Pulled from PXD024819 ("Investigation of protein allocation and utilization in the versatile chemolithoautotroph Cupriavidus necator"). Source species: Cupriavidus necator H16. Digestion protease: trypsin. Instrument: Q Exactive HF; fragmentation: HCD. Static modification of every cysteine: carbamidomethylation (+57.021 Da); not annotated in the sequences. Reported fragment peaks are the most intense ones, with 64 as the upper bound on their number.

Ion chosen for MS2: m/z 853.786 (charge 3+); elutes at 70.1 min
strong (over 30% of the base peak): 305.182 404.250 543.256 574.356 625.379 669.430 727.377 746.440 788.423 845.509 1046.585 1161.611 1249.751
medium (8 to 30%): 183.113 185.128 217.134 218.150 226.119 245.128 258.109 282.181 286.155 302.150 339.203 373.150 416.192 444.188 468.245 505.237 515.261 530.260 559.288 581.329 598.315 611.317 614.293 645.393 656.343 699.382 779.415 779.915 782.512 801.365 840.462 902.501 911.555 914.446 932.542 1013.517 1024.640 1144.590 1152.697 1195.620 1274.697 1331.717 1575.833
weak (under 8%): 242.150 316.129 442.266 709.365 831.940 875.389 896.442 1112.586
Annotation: 218.150 y2, 305.182 y3, 404.250 y4, 574.356 y6, 645.393 y7, 746.440 y8, 845.509 y9, 932.542 y10, 1046.585 y11, 1161.611 y12, 1274.697 y13, 1331.717 y14, 1575.833 y16, 788.423 y16 2+, 831.940 y17 2+, 258.109 b3, 444.188 b4, 543.256 b5, 656.343 b6, 727.377 b7, 840.462 b8, 1144.590 y12-NH3, 779.415 y16-H2O 2+, 779.915 y16-NH3 2+, 709.365 b7-H2O, 416.192 a4, 515.261 a5, 699.382 a7, 185.128 internal LA, 217.134 internal PF-CO, 242.150 internal AIG, 245.128 internal PF, 286.155 internal WV, 302.150 internal PFG, 316.129 internal EW, 373.150 internal GEW, 530.260 internal PFGLD
Rank 1: AGEWVLAIGSPFGLDNSVTAGIVSAK (99%)
Modified residues: none
Elemental formula: C116H183N29O36
Calculated mass: 2558.3381 Da
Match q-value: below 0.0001
Protein: Probable periplasmic serine endoprotease DegP-like (H16_A2560, Q0K8M8)
Organism: Cupriavidus necator
Precursor neutral mass: 2558.336 Da
Order not fixed by the main ion series: A1-E3, P11-F12, G21-I22, A25-K26
Likely interfering peptide: LGVEGEDTLVVTVPGALEIPLALQK [z=3] - 669.430 y6, 782.512 y7, 801.365 b8, 911.555 y8, 914.446 b9, 1013.517 b10, 1024.640 y9, 1112.586 b11, 1152.697 y11, 1249.751 y12